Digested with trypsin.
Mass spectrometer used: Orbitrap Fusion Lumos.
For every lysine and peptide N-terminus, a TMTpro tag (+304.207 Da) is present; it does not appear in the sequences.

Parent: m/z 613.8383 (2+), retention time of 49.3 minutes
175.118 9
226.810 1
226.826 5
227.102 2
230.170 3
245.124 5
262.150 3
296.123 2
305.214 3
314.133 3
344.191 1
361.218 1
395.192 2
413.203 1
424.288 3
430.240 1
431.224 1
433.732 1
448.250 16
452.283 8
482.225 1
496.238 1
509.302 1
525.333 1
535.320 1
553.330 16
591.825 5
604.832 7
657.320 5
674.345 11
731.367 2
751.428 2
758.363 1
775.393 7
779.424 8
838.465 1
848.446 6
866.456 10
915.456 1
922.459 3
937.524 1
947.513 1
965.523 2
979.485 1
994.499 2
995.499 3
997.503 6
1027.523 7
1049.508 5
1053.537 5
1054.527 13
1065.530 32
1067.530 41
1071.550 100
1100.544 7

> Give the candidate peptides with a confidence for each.
FTPESVSR
Confidence: confident, 99%

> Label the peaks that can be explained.
y4+ (448.250), b2+ (553.330), y6+ (674.345), b5+ (866.456), y1+ (175.118), b1+ (452.283), b4+ (779.424), y7+ (775.393), prec-H2O++ (604.832), b5-H2O+ (848.446), y2-NH3+ (245.124), y6-NH3+ (657.320), a1+ (424.288), internal-PES (314.133), tag ion (305.214), y2+ (262.150), b6+ (965.523), internal-PES-H2O (296.123), a4+ (751.428), b6-H2O+ (947.513), internal-PESV (413.203), a5+ (838.465), y3+ (361.218), a6+ (937.524), b2-H2O+ (535.320), y4-NH3+ (431.224), y3-NH3+ (344.191), a2+ (525.333), y7-NH3+ (758.363), y4-H2O+ (430.240)

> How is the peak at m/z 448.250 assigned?
m/z 448.250, ion y4+, the last 4 residues (SVSR), charge 1+.